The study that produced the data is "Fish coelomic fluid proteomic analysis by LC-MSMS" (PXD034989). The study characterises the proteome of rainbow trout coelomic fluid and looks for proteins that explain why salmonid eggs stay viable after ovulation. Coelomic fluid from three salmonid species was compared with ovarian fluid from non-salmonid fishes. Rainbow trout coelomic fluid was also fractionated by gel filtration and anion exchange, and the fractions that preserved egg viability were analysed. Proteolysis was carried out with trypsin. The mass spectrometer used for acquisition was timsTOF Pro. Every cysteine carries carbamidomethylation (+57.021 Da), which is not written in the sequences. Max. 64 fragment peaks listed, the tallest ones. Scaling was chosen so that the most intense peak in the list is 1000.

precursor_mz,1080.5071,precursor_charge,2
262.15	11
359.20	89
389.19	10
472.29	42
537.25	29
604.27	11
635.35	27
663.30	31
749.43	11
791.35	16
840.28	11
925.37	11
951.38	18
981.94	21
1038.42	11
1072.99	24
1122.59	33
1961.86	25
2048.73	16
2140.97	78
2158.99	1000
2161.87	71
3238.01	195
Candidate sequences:
- VVEDGYQCSPGGYLYLPSR: firm, 99%
Mods: only the fixed ones; Chemical formula: C96H142N24O31S; Error: +0.1 ppm; Share of listed intensity explained: 17%; Observed mass: 2159.000 Da; Residues the ladder does not order: E3-Y6, P10-L14, S18-R19
Matched peaks: y2 +SR (262.15), y3 +P (359.20), y4 +L (472.29), y5 +Y (635.35), y10 (1122.59), y17 (1961.86), b6 (663.30), b7 +Q (791.35), b8 +C (951.38), b9 +S (1038.42)